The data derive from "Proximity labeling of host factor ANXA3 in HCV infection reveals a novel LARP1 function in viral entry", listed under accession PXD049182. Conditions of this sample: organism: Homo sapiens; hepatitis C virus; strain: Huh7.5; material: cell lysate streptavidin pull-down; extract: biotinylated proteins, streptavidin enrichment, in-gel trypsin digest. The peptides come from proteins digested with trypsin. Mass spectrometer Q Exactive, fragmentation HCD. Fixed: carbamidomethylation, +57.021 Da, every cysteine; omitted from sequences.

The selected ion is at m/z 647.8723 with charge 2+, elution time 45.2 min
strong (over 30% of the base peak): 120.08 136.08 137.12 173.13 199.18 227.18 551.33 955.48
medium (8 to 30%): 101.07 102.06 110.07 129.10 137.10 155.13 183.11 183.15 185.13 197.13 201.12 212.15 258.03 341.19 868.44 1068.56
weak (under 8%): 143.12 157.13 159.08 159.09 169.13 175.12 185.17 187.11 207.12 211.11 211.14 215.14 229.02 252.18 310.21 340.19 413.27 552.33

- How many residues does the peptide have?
  Number of residues: 12.

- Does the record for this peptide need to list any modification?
  Yes, namely a heavy SILAC label on K12.

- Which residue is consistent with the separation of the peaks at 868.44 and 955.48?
  The residue mass of serine (S) is 87.03, which matches the gap of 87.04.

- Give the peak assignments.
  102.06 (immonium E) | 137.12 (y1-H2O) | 155.13 (y1) | 199.18 (a2) | 212.15 (y2) | 227.18 (b2) | 340.19 (int. PIE) | 341.19 (y3) | 551.33 (y5) | 868.44 (y8) | 955.48 (y9) | 1068.56 (y10)

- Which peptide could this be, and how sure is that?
  LLLSSETPIEGK(+8)
P(correct): 99%

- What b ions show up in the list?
  b2.

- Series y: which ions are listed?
  y1, y2, y3, y5, y8, y9 and y10.

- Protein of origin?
  Adipocyte plasma membrane-associated protein (APMAP, Q9HDC9, Homo sapiens), residues 184 to 195.